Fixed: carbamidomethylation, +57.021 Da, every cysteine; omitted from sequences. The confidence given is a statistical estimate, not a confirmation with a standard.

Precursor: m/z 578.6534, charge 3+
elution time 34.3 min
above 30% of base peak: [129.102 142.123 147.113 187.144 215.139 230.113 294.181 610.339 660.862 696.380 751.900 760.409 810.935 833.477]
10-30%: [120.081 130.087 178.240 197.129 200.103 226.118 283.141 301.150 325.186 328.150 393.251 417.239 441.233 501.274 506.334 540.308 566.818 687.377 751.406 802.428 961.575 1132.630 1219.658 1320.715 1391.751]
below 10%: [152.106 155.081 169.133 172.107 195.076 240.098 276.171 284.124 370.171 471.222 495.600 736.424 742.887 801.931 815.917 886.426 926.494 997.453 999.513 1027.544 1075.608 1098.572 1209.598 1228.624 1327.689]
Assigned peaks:
* 120.081 = immonium F
* 129.102 = y1-H2O
* 130.087 = y1-NH3
* 147.113 = y1
* 172.107 = QA-CO internal
* 187.144 = a2
* 197.129 = y3++
* 200.103 = QA internal
* 215.139 = b2
* 230.113 = TQ internal
* 276.171 = y2-H2O
* 283.141 = TQA-H2O internal
* 294.181 = y2
* 301.150 = TQA internal
* 325.186 = b3-H2O
* 328.150 = PTE internal
* 393.251 = y3
* 417.239 = y7++
* 441.233 = PTEI internal
* 506.334 = y4
* 566.818 = y10++
* 610.339 = y11++
* 660.862 = y12++
* 687.377 = y13-H2O++
* 696.380 = y13++
* 736.424 = y6
* 751.406 = y14-H2O++
* 751.900 = y14-NH3++
* 760.409 = y14++
* 801.931 = y15-H2O++
* 802.428 = y15-NH3++
* 810.935 = y15++
* 833.477 = y7
* 961.575 = y8
* 1075.608 = y9
* 1132.630 = y10
* 1219.658 = y11
* 1228.624 = b12
* 1320.715 = y12
* 1391.751 = y13
Candidate sequences:
1) ITQATSGNKPTEIVFK (near certain, 99%)
PTMs: none
Chemical formula: C77H128N20O25
Error: +1.4 ppm
Bond coverage: 14 of 15
From protein: Copper amine oxidase-like protein (Moth_2343, Q2RG10)
Protein positions: 406-421
Taxon: Moorella thermoacetica
Observed mass: 1732.938 Da

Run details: The biological source of the sample is Moorella thermoacetica ATCC 39073. The sample: strain: ATCC 39073. Enzyme used for proteolysis: trypsin. Fragmentation by HCD; spectra measured on Orbitrap Fusion Lumos.